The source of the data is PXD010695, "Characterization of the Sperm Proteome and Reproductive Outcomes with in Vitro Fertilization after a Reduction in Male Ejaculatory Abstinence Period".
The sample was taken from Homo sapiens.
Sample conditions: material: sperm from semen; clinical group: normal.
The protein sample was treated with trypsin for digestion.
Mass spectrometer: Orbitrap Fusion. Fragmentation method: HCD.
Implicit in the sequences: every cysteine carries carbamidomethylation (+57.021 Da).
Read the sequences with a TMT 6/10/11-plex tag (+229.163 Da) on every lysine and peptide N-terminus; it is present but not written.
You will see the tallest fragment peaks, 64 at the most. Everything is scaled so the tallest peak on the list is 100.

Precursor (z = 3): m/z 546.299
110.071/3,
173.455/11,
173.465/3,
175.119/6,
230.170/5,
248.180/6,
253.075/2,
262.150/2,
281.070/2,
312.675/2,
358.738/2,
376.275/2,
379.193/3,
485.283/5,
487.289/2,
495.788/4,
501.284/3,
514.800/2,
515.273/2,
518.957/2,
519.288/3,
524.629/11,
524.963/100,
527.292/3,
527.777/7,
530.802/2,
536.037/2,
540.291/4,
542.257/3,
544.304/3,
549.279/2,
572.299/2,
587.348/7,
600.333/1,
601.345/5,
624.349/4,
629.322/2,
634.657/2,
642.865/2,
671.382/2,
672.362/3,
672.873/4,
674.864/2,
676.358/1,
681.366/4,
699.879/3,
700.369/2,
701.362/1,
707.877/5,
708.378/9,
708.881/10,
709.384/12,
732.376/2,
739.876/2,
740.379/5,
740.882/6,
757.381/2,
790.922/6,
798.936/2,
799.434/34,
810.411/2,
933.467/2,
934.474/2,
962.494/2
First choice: EKQEDIM(+15.99)NR (prob. 90%)
PTMs: oxidation on M7; Elemental formula: C62[13C]8H119N17[15N]2O23S; Share of listed intensity explained: 37%; Bonds covered: 6 of 8; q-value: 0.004; Taxon: Homo sapiens; Measured neutral mass: 1635.875 Da; Residues whose order the peaks leave open: E1-K2, Q3-E4
Fragment matches: y1 (175.119) | whole tag (230.170) | b2++ (358.738) | y4-CH4SO (485.283) | b4++ (487.289) | parent-CH4SO+++ (524.963) | parent-H2O+++ (540.291) | y4 (549.279) | b6++ (601.345) | b7++ (674.864)